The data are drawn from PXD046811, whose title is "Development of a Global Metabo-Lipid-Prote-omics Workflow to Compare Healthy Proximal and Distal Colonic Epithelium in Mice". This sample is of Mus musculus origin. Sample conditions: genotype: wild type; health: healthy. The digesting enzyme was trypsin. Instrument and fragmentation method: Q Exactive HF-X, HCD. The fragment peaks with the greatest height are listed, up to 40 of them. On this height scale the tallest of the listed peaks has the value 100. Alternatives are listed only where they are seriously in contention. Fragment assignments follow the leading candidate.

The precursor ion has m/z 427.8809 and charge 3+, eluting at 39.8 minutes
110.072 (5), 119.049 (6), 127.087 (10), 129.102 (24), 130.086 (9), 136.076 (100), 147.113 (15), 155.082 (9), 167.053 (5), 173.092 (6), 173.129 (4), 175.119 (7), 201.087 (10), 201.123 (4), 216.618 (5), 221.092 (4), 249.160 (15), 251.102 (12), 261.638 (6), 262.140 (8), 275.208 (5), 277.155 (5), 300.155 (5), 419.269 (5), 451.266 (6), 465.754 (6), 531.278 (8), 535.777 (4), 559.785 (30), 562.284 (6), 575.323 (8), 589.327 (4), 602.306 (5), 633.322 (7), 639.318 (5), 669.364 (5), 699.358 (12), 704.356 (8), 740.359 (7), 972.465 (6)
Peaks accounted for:
127.087,int. PG-28
129.102,y1-18
130.086,y1-17
136.076,immonium Y
147.113,y1
155.082,int. PG
173.129,int. SI-28
201.123,int. SI
221.092,b2
262.140,y2
300.155,int. IAD
465.754,y9^2
531.278,y10^2
559.785,y11^2
Matches: {"YGMSRPGSIADK": "probable, 90%"}
Molecular formula: C54H88N16O18S
Theoretical neutral mass: 1280.6183 Da
Precursor mass error: +2.0 ppm
Bond coverage: 5 of 11
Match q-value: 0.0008
Protein's organism: Mus musculus
Measured neutral mass: 1280.621 Da
Order not shown by the fragments: S4-A10